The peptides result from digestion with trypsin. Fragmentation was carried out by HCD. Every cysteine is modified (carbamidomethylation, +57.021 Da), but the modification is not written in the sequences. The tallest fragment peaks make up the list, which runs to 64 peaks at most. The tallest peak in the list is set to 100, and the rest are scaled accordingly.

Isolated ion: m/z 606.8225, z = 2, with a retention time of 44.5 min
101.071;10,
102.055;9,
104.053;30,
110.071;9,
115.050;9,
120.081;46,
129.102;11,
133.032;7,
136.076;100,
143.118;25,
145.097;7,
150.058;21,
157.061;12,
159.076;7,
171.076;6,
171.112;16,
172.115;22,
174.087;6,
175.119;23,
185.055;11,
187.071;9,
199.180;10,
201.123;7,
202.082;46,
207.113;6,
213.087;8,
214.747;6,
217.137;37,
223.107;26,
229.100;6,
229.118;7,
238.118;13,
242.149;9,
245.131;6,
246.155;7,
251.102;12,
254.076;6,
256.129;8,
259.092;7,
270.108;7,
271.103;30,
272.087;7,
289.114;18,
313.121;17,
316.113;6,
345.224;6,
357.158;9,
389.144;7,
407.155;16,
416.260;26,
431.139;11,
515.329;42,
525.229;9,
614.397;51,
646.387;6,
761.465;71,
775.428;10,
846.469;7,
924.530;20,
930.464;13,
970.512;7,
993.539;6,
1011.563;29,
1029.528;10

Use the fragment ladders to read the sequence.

Neutral mass 1211.630 Da (precursor m/z 606.8225, 2+).

y series, reading in from the C-terminus, initial value water plus a proton (19.018):
y1 175.119: +156.101 = R
y2 246.155: +71.036 = A
y3 345.224: +99.069 = V
y4 416.260: +71.036 = A
y5 515.329: +99.069 = V
y6 614.397: +99.068 = V
y7 761.465: +147.068 = F
y8 924.530: +163.065 = Y
y9 1011.563: +87.033 = S
Last y -> MH+ (whole peptide): 201.07 = possibly N + S

Starting from a proton (1.007), the b series reads from the N-terminus:
b2 202.082: +201.075 = possibly N + S
b3 289.114: +87.032 = S

Together the steps give [201.075 Da]SYFVVAVAR, with each open stretch written as its mass.

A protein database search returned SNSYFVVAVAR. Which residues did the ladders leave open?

201.075 Da is SN, whose residues add up to 201.075.
Its calculated mass is 1211.630 Da, and the precursor gives 1211.630.

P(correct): 0.99
Fragment matches:
immonium F 120.081
immonium Y 136.076
internal VA-CO 143.118
internal VA 171.112
a_2 174.087
y_1 175.119
b_2-NH3 185.055
b_2 202.082
internal SY-CO 223.107
internal AVA 242.149
y_2 246.155
internal SY 251.102
b_3-H2O 271.103
b_3-NH3 272.087
b_3 289.114
y_3 345.224
y_4 416.260
y_5 515.329
y_6 614.397
y_7 761.465
y_8 924.530
y_9 1011.563